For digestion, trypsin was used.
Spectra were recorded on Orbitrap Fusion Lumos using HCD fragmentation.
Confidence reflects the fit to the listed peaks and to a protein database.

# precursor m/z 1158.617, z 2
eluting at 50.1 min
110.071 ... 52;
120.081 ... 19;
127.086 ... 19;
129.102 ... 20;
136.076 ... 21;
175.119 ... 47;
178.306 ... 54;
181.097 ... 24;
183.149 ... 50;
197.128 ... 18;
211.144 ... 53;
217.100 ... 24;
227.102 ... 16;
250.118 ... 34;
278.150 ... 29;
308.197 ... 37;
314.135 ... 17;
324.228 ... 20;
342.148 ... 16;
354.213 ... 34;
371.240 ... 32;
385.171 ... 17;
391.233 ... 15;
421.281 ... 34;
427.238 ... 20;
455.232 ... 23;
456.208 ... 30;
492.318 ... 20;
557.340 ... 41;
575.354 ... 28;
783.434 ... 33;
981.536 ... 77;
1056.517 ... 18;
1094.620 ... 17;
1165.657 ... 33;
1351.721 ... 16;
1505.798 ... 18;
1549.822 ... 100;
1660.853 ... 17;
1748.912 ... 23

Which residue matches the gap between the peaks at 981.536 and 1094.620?
Gap 113.084: leucine or isoleucine (L/I), residue mass 113.084.

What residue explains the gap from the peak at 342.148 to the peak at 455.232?
The interval measures 113.084 and matches leucine or isoleucine (L/I), residue mass 113.084.

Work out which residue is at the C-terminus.
Arginine, symbol R.

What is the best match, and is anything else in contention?
1) M[+15.9949]PPLLAQPTGEAIPTPESVPVR (confidence 99%)

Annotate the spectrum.
y1 175.119, b2-CH4SO 181.097, internal PL-CO 183.149, internal VP 197.128, internal PL 211.144, a2 217.100, internal PE 227.102, b3-CH4SO 278.150, internal PPL 308.197, internal PES 314.135, internal PLL 324.228, b3 342.148, y3-NH3 354.213, y3 371.240, internal PTGE 385.171, b4-CH4SO 391.233, internal PPLL 421.281, a4 427.238, b4 455.232, internal PTGEA 456.208, internal PPLLA 492.318, y5 557.340, b6-CH4SO 575.354, y7 783.434, y9 981.536, y10 1094.620, y11 1165.657, y13 1351.721, y15 1549.822, y16-NH3 1660.853, y17 1748.912

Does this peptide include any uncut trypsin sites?
The peptide contains none.

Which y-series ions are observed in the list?
y1, y3, y5, y7, y9, y10, y11, y13, y15 and y17.